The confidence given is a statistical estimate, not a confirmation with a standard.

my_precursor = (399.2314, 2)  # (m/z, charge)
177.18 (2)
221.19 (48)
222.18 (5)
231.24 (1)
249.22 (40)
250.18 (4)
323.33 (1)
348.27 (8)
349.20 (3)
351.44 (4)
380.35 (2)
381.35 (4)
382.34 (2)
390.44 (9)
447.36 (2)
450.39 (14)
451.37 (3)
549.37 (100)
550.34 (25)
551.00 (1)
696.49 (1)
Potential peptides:
* TFVVFGK | 0.98
Molecular formula: C40H60N8O9 | Calculated monoisotopic mass: 796.4483 Da | Matched intensity: 91% | Bonds covered: 3 of 6 | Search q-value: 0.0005 | Neutral mass: 796.448 Da | Residues the ladder does not order: T1-F2, F5-K7
Peak assignments:
mz,ion
221.19,a(2)
231.24,b(2)-H2O
249.22,b(2)
348.27,b(3)
351.44,y(3)
390.44,precursor-H2O++
447.36,b(4)
450.39,y(4)
451.37,y(4) 13C
549.37,y(5)
550.34,y(5) 13C

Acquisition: The study covers Bathymodiolus thermophilus and Bathymodiolus azoricus. Sample conditions: material: gill tissue. Cleaved with trypsin. MS2 resolution: low (0.5 m/z tolerance).